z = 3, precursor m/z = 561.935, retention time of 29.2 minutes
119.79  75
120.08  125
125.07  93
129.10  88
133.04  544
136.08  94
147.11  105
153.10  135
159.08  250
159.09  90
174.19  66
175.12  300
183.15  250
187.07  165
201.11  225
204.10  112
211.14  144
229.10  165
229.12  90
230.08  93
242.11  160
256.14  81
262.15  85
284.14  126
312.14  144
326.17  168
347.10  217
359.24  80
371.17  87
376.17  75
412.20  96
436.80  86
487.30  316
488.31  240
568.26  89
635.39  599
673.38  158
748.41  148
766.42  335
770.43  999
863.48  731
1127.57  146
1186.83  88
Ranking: {"DAC(+57.02)PLDNQPWQLAR": "99%"}
Molecular formula: C72H110N22O23S
Calculated mass: 1682.7835 Da
Intensity explained: 42%
Bonds covered: 8 of 13
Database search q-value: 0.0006
Source protein: RING-box protein HRT1 (HRT1, Q08273)
Position in protein: 105-118
Neutral mass: 1682.783 Da
Residues the ladder does not order: D1-A2, P4-L5, D6-Q8, L12-A13
Interpreted peaks: 133.04 (immonium C(cam)), 159.08 (a2), 159.09 (immonium W), 175.12 (y1), 187.07 (b2), 326.17 (internal PLD), 347.10 (b3), 359.24 (y3), 371.17 (internal C(+57.02)PL), 487.30 (y4), 673.38 (y5), 770.43 (y6), 1127.57 (y9)

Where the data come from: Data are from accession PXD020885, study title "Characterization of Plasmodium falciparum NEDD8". The sample was sourced from Saccharomyces cerevisiae. The proteins underwent trypsin digestion. Recorded with HCD fragmentation (instrument: Q Exactive HF).